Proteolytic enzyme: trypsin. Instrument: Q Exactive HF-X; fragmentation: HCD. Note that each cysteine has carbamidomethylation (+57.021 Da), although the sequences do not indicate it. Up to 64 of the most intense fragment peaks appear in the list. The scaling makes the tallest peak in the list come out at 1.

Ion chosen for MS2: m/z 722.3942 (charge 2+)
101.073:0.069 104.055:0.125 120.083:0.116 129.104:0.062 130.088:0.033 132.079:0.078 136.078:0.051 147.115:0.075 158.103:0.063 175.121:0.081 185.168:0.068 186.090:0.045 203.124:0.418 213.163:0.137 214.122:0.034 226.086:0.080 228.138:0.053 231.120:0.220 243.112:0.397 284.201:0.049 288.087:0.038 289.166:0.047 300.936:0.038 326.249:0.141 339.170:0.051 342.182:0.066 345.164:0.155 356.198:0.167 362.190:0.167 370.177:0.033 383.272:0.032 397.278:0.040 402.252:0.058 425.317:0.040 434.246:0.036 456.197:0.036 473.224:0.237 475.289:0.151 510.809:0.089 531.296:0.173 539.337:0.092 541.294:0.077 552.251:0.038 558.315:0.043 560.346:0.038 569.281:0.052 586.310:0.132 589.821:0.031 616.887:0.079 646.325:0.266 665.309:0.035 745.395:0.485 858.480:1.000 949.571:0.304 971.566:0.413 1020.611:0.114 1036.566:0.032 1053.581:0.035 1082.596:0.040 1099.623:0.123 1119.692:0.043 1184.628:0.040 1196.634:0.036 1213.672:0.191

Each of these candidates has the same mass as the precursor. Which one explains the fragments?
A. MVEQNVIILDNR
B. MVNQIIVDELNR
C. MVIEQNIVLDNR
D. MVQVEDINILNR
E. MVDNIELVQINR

B fits best. Matches (b and y ions) = 4 for A, 14 for B, 4 for C, 5 for D and 5 for E.

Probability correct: 0.99
Explained peaks: {"858.48": "y7", "745.40": "y6", "203.12": "a2", "971.57": "y8", "243.11": "int. NQ", "646.33": "y5", "473.22": "b4", "231.12": "b2", "1213.67": "y10", "531.30": "y4", "356.20": "int. NQI", "345.16": "b3", "326.25": "int. IIV", "213.16": "int. IV", "586.31": "b5", "104.06": "imm. M", "1099.62": "y9", "175.12": "y1", "101.07": "imm. Q", "185.17": "int. IV-CO", "342.18": "int. VNQ", "402.25": "y3", "228.14": "int. LN", "569.28": "b5-NH3", "289.17": "y2", "558.32": "a5", "1082.60": "y9-NH3", "1196.63": "y10-NH3", "456.20": "b4-NH3", "214.12": "int. VN"}